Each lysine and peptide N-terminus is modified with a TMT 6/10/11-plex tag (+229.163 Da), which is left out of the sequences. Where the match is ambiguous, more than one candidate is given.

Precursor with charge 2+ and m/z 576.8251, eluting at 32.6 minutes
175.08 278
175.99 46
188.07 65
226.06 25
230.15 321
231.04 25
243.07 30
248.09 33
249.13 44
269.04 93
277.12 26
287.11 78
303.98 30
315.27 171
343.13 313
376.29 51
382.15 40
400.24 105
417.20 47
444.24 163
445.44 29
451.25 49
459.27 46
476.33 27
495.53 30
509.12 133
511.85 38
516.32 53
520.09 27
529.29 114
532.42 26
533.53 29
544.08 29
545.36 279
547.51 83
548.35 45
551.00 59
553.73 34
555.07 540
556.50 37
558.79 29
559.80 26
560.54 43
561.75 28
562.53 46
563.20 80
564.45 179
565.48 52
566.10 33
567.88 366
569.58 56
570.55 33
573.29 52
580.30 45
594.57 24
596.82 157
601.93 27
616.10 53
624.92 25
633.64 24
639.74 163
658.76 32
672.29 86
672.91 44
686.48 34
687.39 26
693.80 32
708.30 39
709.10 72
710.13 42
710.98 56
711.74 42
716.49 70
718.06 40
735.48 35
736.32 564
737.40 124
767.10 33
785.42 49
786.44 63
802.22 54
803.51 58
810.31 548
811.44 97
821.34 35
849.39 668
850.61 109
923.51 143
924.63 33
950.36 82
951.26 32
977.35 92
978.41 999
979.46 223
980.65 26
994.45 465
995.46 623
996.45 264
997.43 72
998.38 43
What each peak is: 175.08 y_1, 315.27 a_1, 343.13 b_1, 417.20 y_3, 444.24 b_2, 445.44 b_2 isotope, 545.36 a_3, 563.20 y_4-17, 567.88 precursor-18^2, 573.29 b_3, 580.30 y_4, 736.32 b_4, 737.40 b_4 isotope, 810.31 y_6, 811.44 y_6 isotope, 849.39 b_5, 978.41 b_6, 979.46 b_6 isotope
Putative peptide: ITEYLER, 0.98
Modified residues: only the fixed ones
Molecular formula: C49[13C]4H86N11[15N]O16
Theoretical neutral mass: 1151.6389 Da
Precursor error: -2.8 ppm
Matched intensity: 44%
Bond coverage: 6 of 6
Protein: Calpain-7 (CAPN7, Q9Y6W3)
Residues: 57-63
Organism: Homo sapiens
Neutral mass: 1151.636 Da
Residues whose order the peaks leave open: none

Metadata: Sample from Homo sapiens. Sample conditions: material: nuclear lysate; extract: streptavidin enrichment of biotin-tagged chromatin proteins. The digesting enzyme was trypsin. Instrument: LTQ Orbitrap (fragmentation by CID). Fragment masses are of low resolution, good to about 0.5 m/z.